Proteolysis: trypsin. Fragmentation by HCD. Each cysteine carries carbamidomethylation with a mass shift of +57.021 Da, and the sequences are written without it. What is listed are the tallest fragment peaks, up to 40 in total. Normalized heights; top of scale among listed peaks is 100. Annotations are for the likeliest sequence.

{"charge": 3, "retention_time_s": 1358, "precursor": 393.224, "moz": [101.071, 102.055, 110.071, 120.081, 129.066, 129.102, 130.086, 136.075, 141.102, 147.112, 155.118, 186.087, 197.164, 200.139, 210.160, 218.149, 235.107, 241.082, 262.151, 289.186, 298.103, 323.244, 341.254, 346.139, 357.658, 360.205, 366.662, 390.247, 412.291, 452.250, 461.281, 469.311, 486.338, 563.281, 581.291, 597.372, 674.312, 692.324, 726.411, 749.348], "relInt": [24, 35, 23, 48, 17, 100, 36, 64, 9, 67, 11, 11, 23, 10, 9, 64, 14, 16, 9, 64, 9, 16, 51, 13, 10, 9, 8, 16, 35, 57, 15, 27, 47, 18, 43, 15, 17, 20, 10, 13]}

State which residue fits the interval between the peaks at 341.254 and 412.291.
Gap: 71.037 | Match: alanine (A) | Residue mass: 71.037

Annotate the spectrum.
{"129.102": "y1-18", "147.112": "y1", "218.149": "y2", "136.075": "imm(Y)", "289.186": "y3", "452.250": "y4", "341.254": "b3", "581.291": "y5", "130.086": "y1-17", "102.055": "imm(E)", "412.291": "b4", "469.311": "b5", "101.071": "imm(Q)", "692.324": "y6-17", "563.281": "y5-18", "129.066": "int(AG)", "323.244": "b3-18", "597.372": "b6", "235.107": "int(YA)", "749.348": "y7-17", "186.087": "int(GQ)", "200.139": "y2-18", "726.411": "b7", "210.160": "b2-18"}

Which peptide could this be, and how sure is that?
* KVLAGQEYAAK	almost certain

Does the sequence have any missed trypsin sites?
Missed sites: 1, after K1.

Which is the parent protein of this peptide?
Calcium/calmodulin-dependent protein kinase type II subunit alpha (CAMK2A, Q9UQM7), residues 32 to 42.

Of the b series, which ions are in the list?
b3, b4, b5, b6 and b7.